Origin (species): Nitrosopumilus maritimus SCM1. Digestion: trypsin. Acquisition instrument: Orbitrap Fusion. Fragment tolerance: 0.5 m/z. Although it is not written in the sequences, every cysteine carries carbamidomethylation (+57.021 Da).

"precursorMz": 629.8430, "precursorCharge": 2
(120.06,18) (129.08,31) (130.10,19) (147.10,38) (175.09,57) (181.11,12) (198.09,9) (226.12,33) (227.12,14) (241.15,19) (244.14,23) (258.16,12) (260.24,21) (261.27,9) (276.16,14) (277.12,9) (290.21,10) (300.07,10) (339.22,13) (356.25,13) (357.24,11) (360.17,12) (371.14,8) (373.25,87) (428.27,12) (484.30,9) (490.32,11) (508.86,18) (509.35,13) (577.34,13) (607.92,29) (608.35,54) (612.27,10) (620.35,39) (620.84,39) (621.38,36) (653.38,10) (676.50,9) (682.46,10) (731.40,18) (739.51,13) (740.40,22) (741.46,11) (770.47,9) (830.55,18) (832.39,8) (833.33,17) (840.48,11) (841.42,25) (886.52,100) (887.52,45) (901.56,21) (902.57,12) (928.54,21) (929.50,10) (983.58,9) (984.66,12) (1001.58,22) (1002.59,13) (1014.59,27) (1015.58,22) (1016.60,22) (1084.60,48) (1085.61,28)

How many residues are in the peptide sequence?
Length: 11 residues.

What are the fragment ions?
y1+ (175.09) | y2+ (290.21) | y4+ (490.32) | y5+ (577.34) | y6+ (676.50) | y8+ (886.52) | y9+ (1001.58) | b2+ (258.16) | b3+ (373.25) | b6+ (682.46) | b10+ (1084.60) | y3-NH3+ (360.17) | y9-H2O+ (983.58) | b2-NH3+ (241.15) | b3-NH3+ (356.25) | parent-H2O++ (620.84) | y8+ M+1 (887.52) | y9+ M+1 (1002.59) | b10+ M+1 (1085.61)

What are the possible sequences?
TRDPLVSISDR
Match probability: 0.99
Runners-up: n/a

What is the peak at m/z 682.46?
m/z 682.46 corresponds to b6+, i.e. the first 6 residues (TRDPLV), charge 1+.

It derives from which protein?
Exosome complex component Rrp4 (rrp4, A9A5C8), residues 125 to 135.

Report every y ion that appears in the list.
y1, y2, y4, y5, y6, y8 and y9.

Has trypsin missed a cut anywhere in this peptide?
1 altogether: after R2.